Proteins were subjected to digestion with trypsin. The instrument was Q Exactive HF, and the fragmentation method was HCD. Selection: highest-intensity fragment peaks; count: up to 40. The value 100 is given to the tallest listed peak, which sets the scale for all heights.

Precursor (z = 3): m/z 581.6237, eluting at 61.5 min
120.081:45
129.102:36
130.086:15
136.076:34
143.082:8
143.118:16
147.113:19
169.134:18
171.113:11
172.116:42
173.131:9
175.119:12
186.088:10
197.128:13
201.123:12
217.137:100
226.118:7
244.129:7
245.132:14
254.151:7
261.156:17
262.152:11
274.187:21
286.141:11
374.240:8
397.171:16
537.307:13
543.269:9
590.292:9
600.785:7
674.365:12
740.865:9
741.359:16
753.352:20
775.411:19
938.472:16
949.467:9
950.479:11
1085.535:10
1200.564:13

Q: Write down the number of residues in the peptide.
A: Peptide length = 14 residues.

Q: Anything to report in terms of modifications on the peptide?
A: None.

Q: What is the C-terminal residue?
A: Lysine, symbol K.

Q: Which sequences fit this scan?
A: MIQGIDFYTHYLNK
Match confidence: 99%

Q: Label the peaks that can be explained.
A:
  120.081 imm. F
  129.102 y1-H2O
  130.086 y1-NH3
  136.076 imm. Y
  143.118 internal-GI-CO
  147.113 y1
  171.113 internal-GI
  186.088 internal-QG
  217.137 a2
  244.129 y2-NH3
  245.132 b2
  261.156 y2
  286.141 internal-GID
  374.240 y3
  537.307 y4
  543.269 y8 2+
  600.785 y9 2+
  674.365 y5
  740.865 y12-H2O 2+
  741.359 y12-NH3 2+
  775.411 y6
  938.472 y7
  1085.535 y8
  1200.564 y9